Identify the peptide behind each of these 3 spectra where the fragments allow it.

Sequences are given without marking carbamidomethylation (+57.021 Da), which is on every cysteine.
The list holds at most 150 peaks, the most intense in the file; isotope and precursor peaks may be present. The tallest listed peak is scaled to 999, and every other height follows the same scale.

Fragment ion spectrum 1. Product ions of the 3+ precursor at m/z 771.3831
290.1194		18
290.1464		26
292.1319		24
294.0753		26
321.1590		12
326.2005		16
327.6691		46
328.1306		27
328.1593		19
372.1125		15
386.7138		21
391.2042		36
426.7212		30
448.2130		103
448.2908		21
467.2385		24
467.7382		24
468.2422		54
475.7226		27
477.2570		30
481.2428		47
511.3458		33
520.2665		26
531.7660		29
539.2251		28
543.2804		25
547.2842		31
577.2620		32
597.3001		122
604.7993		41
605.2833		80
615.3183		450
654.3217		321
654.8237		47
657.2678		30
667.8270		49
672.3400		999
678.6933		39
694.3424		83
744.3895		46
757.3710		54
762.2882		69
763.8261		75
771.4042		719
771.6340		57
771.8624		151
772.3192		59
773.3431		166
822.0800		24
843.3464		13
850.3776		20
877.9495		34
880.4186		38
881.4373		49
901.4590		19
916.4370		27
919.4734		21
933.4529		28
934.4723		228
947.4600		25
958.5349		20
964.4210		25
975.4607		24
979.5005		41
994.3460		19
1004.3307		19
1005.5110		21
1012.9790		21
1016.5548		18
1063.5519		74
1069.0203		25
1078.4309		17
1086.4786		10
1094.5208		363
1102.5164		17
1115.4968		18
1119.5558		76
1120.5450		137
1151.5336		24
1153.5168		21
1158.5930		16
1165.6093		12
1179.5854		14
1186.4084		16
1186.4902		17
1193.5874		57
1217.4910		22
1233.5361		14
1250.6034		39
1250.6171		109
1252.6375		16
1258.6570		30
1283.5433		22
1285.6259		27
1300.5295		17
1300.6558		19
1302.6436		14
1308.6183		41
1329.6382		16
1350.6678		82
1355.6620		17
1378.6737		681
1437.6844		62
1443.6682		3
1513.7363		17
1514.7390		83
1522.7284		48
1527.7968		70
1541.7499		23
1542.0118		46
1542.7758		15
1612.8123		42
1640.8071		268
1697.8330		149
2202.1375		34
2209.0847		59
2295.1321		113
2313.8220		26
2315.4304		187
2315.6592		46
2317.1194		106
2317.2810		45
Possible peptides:
1. NEHVK[hydroxyisobutyryl]WVDVGGAYVGPTQNR, fairly confident
Bond coverage: 11 of 19 | Protein match: Amine oxidase [flavin-containing] A (Maoa, Q64133) | Protein's organism: Mus musculus | Residues whose order the peaks leave open: N1-K5, P16-R20
Fragment ions:
- 327.67: y6-H2O(2+)
- 328.16: y6-NH3(2+)
- 467.74: y8(2+)
- 481.24: b7-H2O(2+)
- 531.77: y10(2+)
- 597.30: b9(2+)
- 615.32: y5
- 654.32: b11(2+)
- 654.82: b11(2+) M+1
- 672.34: y6
- 694.34: b5
- 880.42: b6
- 934.47: y8
- 979.50: b7
- 1005.51: y9
- 1094.52: b8
- 1102.52: y11-NH3
- 1119.56: y11
- 1193.59: b9
- 1250.62: b10
- 1378.67: b12
- 1513.74: a13
- 1541.75: b13
- 1612.81: a14
- 1640.81: b14
- 1697.83: b15

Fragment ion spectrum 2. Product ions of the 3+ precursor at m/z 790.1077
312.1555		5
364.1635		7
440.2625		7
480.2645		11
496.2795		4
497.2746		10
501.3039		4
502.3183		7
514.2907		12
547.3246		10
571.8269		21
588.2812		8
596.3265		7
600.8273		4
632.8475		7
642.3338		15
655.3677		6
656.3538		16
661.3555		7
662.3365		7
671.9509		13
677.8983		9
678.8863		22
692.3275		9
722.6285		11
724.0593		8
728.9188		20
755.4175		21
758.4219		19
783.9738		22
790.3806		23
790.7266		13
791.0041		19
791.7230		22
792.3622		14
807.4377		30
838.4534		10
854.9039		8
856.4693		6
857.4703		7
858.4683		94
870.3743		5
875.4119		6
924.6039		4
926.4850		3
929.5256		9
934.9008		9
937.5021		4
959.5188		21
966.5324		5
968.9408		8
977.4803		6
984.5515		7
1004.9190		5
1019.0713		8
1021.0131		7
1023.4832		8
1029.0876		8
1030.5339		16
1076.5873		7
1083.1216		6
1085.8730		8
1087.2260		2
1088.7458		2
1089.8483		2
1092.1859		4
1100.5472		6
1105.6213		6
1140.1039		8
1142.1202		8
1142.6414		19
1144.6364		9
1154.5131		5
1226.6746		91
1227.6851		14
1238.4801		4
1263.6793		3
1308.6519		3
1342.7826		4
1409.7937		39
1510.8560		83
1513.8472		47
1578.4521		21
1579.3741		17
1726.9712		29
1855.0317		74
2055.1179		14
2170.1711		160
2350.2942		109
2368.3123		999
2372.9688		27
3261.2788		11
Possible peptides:
1. VVDSLQLTGTKPVATPVDWK[hydroxyisobutyryl]K, tentative
Fragment ions:
- 312.16: int PVD
- 480.26: y7(2+)
- 496.28: b5-H2O
- 514.29: b5
- 547.32: y3
- 571.83: b11(2+)
- 642.33: b6
- 677.90: y11(2+)
- 724.06: y19(3+)
- 755.42: b7
- 807.44: y14(2+)
- 838.45: b8-H2O
- 856.47: b8
- 858.47: y6
- 959.52: y7
- 984.55: y17(2+)
- 1019.07: y18-H2O(2+)
- 1076.59: y19-H2O(2+)
- 1142.64: b11
- 1226.67: y10
- 1227.69: y10 M+1
- 1409.79: b14
- 1510.86: b15
- 1726.97: y15
- 1855.03: y16
- 2055.12: y18
- 2170.17: y19
- 2368.31: parent

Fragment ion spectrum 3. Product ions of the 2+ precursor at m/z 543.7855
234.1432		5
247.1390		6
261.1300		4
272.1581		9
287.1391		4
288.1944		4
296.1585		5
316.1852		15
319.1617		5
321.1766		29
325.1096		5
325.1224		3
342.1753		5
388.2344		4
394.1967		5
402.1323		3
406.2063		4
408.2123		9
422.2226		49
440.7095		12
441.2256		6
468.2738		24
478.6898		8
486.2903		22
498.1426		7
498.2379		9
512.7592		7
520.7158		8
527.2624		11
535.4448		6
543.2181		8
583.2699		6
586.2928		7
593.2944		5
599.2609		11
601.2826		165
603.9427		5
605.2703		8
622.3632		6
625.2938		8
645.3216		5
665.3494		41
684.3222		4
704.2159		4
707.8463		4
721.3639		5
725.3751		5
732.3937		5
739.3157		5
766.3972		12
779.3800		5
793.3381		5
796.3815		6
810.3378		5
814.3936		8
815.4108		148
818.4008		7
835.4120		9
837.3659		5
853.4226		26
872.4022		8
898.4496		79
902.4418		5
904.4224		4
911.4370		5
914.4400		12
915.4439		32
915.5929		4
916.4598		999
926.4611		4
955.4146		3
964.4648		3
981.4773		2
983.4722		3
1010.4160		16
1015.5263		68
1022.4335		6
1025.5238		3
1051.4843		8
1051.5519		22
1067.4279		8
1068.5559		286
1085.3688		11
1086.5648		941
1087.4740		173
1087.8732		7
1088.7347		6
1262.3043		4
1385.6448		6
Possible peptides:
1. ALSK[hydroxyisobutyryl]SMHAR, tentative
Fragment ions:
- 272.16: b3
- 408.21: y6(2+)
- 468.27: b4-H2O
- 486.29: b4
- 583.27: y5-H2O
- 601.28: y5
- 815.41: y6
- 902.44: y7
- 1015.53: y8

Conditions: Sample species: Mus musculus. Proteins were proteolysed with trypsin. Note that the instrument was timsTOF Pro. Fragment m/z values are singly charged equivalents where a charge could be assigned, and as recorded otherwise.